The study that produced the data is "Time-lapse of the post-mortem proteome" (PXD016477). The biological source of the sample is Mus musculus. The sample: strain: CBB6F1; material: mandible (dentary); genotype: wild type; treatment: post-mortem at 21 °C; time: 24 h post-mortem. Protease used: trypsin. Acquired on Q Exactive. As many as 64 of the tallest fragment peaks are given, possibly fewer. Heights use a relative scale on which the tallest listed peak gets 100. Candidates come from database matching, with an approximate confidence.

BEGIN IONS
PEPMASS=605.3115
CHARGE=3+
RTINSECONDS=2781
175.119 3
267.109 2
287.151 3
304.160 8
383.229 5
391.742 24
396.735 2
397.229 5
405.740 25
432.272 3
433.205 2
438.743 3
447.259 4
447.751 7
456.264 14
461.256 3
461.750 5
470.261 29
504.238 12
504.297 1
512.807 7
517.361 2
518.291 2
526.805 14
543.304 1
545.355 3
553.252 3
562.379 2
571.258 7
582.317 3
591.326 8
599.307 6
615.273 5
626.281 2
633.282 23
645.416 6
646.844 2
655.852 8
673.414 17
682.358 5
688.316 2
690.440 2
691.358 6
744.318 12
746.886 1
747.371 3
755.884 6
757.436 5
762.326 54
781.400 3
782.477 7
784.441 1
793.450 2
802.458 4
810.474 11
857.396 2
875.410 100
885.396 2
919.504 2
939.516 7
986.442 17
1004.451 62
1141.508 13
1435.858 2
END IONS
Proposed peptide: FRKIQHELEEAEER
Est. probability: 0.50
Not ruled out: FRKLQHELEEAEER (0.50)
The I/L forms fit the peaks equally well.
What each peak is for the leading candidate:
ion	m/z
y1	175.12
internal-HE	267.11
b2-NH3	287.15
y2	304.16
b6-H2O++	396.74
b6-NH3++	397.23
b6++	405.74
b3	432.27
y3	433.21
b7-H2O++	461.26
b7-NH3++	461.75
b7++	470.26
y4	504.24
a4	517.36
b8-NH3++	518.29
b8++	526.81
b4	545.36
y9++	571.26
b9-H2O++	582.32
b9++	591.33
precursor-H2O+++	599.31
y5-H2O	615.27
y10-H2O++	626.28
y5	633.28
a5	645.42
b10-H2O++	646.84
b10++	655.85
b5	673.41
b11-H2O++	682.36
b11++	691.36
y6-H2O	744.32
b12-H2O++	746.89
b12-NH3++	747.37
b12++	755.88
y6	762.33
a6	782.48
b6-NH3	793.45
b6	810.47
y7-H2O	857.40
y7	875.41
b7	939.52
y8-H2O	986.44
y8	1004.45
y9	1141.51